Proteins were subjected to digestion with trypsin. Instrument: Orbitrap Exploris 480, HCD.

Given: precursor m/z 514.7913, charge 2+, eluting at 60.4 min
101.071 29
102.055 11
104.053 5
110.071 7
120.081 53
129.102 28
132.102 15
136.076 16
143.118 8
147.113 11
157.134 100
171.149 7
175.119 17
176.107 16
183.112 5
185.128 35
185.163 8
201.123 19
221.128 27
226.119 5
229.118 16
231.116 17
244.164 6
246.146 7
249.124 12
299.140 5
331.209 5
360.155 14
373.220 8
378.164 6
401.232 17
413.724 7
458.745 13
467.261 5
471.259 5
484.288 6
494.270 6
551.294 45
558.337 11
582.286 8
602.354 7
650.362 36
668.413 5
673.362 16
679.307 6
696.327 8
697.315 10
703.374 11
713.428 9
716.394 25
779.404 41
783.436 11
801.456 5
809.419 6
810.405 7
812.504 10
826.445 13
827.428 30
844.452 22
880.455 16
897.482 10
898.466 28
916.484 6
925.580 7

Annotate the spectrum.
m/z 132.102: y(1)
m/z 246.146: y(2)
m/z 602.354: y(5)
m/z 716.394: y(6)
m/z 844.452: y(7)
m/z 185.128: b(2)
m/z 668.413: b(6)
m/z 783.436: b(7)
m/z 897.482: b(8)
m/z 229.118: y(2)-NH3
m/z 826.445: y(7)-H2O
m/z 827.428: y(7)-NH3
m/z 413.724: y(7)-H2O++
m/z 880.455: b(8)-NH3
m/z 157.134: a(2)
m/z 471.259: internal NKLD
m/z 484.288: internal LQNK
m/z 101.071: Imm-Q

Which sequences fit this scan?
ALQNKLDNL (prob. 99%)
Looks chimeric with: FTEVGYVGR/2 at m/z 514.27, with y(1) 175.119, b(2) 249.124, y(3) 331.209, b(3) 378.164, y(4) 494.270, y(5) 551.294, y(6) 650.362, b(6) 697.315, y(7) 779.404